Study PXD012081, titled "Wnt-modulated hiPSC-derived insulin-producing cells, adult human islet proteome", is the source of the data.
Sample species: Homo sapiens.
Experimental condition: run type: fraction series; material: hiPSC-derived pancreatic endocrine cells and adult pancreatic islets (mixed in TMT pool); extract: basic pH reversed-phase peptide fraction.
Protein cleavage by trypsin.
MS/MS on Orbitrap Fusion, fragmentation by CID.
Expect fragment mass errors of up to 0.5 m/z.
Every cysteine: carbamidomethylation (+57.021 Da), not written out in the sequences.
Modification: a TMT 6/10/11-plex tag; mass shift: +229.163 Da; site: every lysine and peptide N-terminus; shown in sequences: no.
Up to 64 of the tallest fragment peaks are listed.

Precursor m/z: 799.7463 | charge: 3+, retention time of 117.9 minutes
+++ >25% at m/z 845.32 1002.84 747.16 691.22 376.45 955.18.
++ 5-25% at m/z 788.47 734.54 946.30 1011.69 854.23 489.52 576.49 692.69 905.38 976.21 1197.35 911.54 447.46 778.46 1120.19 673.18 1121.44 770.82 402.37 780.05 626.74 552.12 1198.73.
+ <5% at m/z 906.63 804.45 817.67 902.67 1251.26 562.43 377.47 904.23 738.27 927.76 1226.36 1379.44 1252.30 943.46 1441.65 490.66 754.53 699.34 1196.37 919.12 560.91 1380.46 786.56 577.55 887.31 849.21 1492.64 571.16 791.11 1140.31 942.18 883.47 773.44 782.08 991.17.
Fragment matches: 376.45 -> y1 +K; 489.52 -> y2 +L; 576.49 -> y3 +S; 691.22 -> y4 +D; 804.45 -> y5 +I; 905.38 -> y6 +T; 791.11 -> y12 2+; 560.91 -> b8 2+; 1379.44 -> b10 +MQ; 1492.64 -> b11 +L; 854.23 -> b13 2+ +TI; 911.54 -> b14 2+ +D; 955.18 -> b15 2+ +S; 1011.69 -> b16 2+ +L; 788.47 -> b12-H2O 2+; 1002.84 -> b16-H2O 2+; 747.16 -> b11 2+ or y11 2+; 946.30 -> b15-H2O 2+ or b15-NH3 2+; 377.47 -> y1 13C; 490.66 -> y2 13C; 577.55 -> y3 13C; 1380.46 -> b10 13C
Interpretation: TEDNQSSEMQLTIDSLK
ID confidence: very high
Lower-ranked matches: -
Modifications: only the fixed ones
Chemical formula: C94[13C]8H171N23[15N]2O38S
Calculated mass: 2396.2147 Da
Mass error: +1.0 ppm
Share of listed intensity explained: 53%
Order not shown by the fragments: T1-Q5, S6-E8, M9-Q10